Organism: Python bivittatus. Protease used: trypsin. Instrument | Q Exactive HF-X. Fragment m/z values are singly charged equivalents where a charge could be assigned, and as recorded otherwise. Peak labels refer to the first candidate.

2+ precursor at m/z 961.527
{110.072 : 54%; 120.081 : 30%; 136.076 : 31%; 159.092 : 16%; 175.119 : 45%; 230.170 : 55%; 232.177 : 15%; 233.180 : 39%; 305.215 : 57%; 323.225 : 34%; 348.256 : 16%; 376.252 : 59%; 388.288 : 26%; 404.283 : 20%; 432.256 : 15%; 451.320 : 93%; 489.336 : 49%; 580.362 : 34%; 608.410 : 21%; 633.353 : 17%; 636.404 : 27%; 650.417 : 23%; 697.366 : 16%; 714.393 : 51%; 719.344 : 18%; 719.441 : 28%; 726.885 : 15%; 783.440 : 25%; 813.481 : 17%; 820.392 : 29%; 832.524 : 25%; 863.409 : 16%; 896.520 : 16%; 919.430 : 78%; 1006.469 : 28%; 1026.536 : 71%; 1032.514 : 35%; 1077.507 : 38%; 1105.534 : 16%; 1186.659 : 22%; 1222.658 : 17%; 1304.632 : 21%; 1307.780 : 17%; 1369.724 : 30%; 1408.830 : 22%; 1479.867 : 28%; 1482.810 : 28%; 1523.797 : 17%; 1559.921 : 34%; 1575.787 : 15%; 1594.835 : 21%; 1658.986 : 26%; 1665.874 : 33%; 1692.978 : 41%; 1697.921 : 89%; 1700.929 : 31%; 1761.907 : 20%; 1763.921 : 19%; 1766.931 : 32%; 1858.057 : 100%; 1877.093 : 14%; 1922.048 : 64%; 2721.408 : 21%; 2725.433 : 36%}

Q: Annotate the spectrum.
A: 175.119 = y1 +R, 714.393 = y6, 1026.536 = y9 +PTN, 376.252 = b1 +(+304.21)-A, 489.336 = b2 +I, 636.404 = b3 +F, 783.440 = b4 +M(+15.99), 896.520 = b5 +I, 697.366 = y6-NH3, 1222.658 = y11-CH4SO, 1369.724 = y12-CH4SO, 719.441 = b4-CH4SO, 832.524 = b5-CH4SO, 1482.810 = b11-NH3, 348.256 = a1, 608.410 = a3, 1922.048 = p, 120.081 = F immonium, 305.215 = tag ion

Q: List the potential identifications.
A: (+304.21)-AIFM(+15.99)IPTNPPPTFR [99%]

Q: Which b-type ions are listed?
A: b1, b2, b3, b4 and b5.

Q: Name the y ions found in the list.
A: y1, y6 and y9.

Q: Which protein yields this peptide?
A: Serine/threonine-protein kinase 3 (STK3, A0A9F2NVR4), residues 228 to 241 (not unique: other genes encoding it, 1).

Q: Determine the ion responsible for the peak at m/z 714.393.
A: Peak at m/z 714.393, assigned y6: the last 6 residues (PPPTFR), charge 1+.